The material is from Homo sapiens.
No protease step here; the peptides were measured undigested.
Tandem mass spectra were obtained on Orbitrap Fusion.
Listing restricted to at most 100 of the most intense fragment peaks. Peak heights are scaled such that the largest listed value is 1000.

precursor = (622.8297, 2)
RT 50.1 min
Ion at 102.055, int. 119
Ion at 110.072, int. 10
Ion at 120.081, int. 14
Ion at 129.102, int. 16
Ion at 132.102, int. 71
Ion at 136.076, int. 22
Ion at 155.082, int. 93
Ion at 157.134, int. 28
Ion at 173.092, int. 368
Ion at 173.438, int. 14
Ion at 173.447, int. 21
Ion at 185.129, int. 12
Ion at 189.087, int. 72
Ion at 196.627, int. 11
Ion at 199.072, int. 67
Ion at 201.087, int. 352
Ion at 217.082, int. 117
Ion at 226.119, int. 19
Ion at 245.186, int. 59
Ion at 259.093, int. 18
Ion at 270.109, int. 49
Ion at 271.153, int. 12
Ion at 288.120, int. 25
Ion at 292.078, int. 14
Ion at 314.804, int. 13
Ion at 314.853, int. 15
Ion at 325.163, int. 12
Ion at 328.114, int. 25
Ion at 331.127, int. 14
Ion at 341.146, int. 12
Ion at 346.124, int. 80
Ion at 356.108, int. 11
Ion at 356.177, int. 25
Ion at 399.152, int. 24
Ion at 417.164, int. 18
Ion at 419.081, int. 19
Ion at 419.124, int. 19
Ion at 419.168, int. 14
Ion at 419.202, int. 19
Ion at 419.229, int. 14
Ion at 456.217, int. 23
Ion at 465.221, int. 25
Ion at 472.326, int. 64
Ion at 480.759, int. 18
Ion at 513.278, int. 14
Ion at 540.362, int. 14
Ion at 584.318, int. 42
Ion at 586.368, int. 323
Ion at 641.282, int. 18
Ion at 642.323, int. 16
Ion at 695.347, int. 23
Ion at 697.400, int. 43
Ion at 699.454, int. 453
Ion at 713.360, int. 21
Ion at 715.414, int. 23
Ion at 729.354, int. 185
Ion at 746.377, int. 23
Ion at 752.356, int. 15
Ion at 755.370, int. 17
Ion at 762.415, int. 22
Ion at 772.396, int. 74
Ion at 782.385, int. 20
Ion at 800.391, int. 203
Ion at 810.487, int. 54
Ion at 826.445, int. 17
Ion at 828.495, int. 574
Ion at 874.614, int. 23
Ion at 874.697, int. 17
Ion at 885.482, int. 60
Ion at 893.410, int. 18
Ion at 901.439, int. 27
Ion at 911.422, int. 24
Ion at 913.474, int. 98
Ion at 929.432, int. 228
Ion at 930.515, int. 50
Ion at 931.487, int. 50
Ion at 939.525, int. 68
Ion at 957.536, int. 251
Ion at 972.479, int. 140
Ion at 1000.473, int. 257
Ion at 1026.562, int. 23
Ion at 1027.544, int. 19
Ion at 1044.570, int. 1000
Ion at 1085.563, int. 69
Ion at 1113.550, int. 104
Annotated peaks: y1 +I 132.102 | y2 +L 245.186 | y4 +RA 472.326 | y5 +N 586.368 | y6 +L 699.454 | y7 +E 828.495 | y8 +E 957.536 | y9 +S 1044.570 | b2 +AE 201.087 | b3 +S 288.120 | b4 +E 417.164 | b8 929.432 | b8(2+) 465.221 | b9 +A 1000.473 | b10 +L 1113.550 | y7-H2O 810.487 | y8-H2O 939.525 | y9-H2O 1026.562 | y9-NH3 1027.544 | b3-H2O 270.109 | b4-H2O 399.152 | b6-H2O 641.282 | b8-H2O 911.422 | b8-H2O(2+) 456.217 | a2 173.092 | a8 901.439 | a9 972.479 | a10 1085.563 | internal AL-CO 157.134 | internal AL 185.129 | internal ES-CO 189.087 | internal ES-H2O 199.072 | internal ES 217.082 | internal EE 259.093 | internal NR 271.153 | internal ESE-H2O 328.114 | internal ESE 346.124 | internal ELNR 513.278 | imm. E 102.055
Suggested sequence: AESEELNRALI
Assignment confidence: 0.99
Close rivals: none in contention
Mass error: +3.2 ppm | Backbone bonds with an ion: 9 of 10 | Protein match: Mediator of RNA polymerase II transcription subunit 23 (MED23, Q9ULK4) | Taxon: Homo sapiens